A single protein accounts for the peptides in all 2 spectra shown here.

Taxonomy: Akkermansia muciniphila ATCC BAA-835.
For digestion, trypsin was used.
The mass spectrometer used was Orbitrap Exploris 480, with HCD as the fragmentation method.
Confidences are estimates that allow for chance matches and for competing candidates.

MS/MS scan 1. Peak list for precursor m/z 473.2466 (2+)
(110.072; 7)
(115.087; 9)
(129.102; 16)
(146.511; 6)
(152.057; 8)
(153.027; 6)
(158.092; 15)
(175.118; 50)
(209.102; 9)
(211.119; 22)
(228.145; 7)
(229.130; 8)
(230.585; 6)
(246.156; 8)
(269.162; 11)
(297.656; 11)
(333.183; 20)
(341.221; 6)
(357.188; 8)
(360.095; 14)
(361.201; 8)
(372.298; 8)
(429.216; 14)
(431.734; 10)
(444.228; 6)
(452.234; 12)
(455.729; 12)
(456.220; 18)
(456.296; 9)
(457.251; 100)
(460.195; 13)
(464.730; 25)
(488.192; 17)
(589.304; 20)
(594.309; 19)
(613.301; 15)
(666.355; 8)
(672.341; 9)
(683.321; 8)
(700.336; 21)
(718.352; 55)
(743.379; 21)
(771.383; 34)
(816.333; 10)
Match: AREQQSAR
Confidence: near certain, 99%
Not ruled out: none close
Assignments:
mz,ion
175.118,y1
246.156,y2
333.183,y3
589.304,y5
718.352,y6
228.145,b2
357.188,b3
613.301,b5
700.336,b6
771.383,b7
158.092,y1-NH3
229.130,y2-NH3
429.216,y7-NH3(2+)
211.119,b2-NH3
672.341,a6
743.379,a7
464.730,precursor-NH3(2+)

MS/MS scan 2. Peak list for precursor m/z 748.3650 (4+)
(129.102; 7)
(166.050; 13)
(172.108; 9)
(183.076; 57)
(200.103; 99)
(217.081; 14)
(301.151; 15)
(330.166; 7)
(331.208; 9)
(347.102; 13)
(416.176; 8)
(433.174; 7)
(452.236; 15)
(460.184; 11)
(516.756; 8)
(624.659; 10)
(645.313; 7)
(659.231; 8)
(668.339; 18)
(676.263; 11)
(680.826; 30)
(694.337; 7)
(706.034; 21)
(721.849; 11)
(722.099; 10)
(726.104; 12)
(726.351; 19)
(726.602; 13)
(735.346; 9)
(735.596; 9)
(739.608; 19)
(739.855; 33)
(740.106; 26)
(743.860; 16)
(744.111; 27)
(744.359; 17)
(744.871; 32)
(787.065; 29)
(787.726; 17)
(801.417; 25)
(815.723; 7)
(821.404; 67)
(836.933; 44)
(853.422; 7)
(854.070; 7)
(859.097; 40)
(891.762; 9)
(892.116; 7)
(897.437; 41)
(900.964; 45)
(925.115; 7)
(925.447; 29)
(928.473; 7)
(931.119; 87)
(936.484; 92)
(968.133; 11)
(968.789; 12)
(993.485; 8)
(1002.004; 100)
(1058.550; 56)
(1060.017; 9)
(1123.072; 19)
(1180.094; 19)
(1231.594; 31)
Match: AQTDLCNELMAQALKAQEEGRTEEVGR
Confidence: near certain, 99%
Not ruled out: none close
Assignments:
mz,ion
331.208,y3
452.236,y8(2+)
516.756,y9(2+)
645.313,y11(2+)
680.826,y12(2+)
744.871,y13(2+)
801.417,y14(2+)
836.933,y15(2+)
900.964,y16(2+)
936.484,y17(2+)
624.659,y17(3+)
1002.004,y18(2+)
668.339,y18(3+)
1058.550,y19(2+)
706.034,y19(3+)
1123.072,y20(2+)
1180.094,y21(2+)
787.065,y21(3+)
1231.594,y22(2+)
821.404,y22(3+)
859.097,y23(3+)
897.437,y24(3+)
931.119,y25(3+)
200.103,b2
301.151,b3
416.176,b4
993.485,y18-NH3(2+)
183.076,b2-NH3
172.108,a2
743.860,precursor-H2O(4+)
744.111,precursor-NH3(4+)
217.081,TD internal
330.166,TDL internal
347.102,CNE internal
433.174,TDLC internal
460.184,LCNE internal
744.359,precursor-NH3(4+)+i

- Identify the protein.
  Protein translocase subunit SecA (secA, B2UPV6).

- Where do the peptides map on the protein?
  AQTDLCNELMAQALKAQEEGRTEEVGR (333-359), AREQQSAR (1024-1031).

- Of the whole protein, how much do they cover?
  35 of 1117 residues covered (3%).